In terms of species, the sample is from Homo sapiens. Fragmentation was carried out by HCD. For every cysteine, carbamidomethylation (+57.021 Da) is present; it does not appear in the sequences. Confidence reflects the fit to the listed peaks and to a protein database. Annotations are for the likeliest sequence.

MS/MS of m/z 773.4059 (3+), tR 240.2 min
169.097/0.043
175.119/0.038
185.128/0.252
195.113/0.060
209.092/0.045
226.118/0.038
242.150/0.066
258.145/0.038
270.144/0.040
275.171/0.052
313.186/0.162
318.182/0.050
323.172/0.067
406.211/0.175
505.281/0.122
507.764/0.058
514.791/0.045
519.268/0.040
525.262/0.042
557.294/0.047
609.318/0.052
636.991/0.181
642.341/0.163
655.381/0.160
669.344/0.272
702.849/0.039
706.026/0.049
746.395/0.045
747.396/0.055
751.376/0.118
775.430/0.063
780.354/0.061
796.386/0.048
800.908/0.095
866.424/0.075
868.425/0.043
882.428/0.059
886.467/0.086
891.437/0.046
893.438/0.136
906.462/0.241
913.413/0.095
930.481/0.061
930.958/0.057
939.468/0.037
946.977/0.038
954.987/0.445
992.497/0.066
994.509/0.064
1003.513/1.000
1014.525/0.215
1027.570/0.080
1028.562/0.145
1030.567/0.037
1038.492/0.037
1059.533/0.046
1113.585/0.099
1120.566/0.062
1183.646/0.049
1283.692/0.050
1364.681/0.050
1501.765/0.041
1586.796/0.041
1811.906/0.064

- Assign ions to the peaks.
  275.171: y2 +QK
406.211: y3 +M
505.281: y4 +V
642.341: y5 +H
886.467: y7 +LM
1014.525: y9 +GA
507.764: y9^2
1113.585: y10 +V
557.294: y10^2
1283.692: y12 +GL
1586.796: y15 +SSE
1811.906: y17 +PQ
954.987: y18^2 +P
1003.513: y19^2 +P
669.344: y19^3
185.128: b2 +AL
313.186: b3 +Q
906.462: b9
258.145: y2-NH3
994.509: y19-H2O^2
195.113: int. PP
226.118: int. QP
242.150: int. LQ
323.172: int. QPP

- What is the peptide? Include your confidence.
  ALQPPPQSSEGLVGALMHVMQK
Assignment confidence: secure, 99%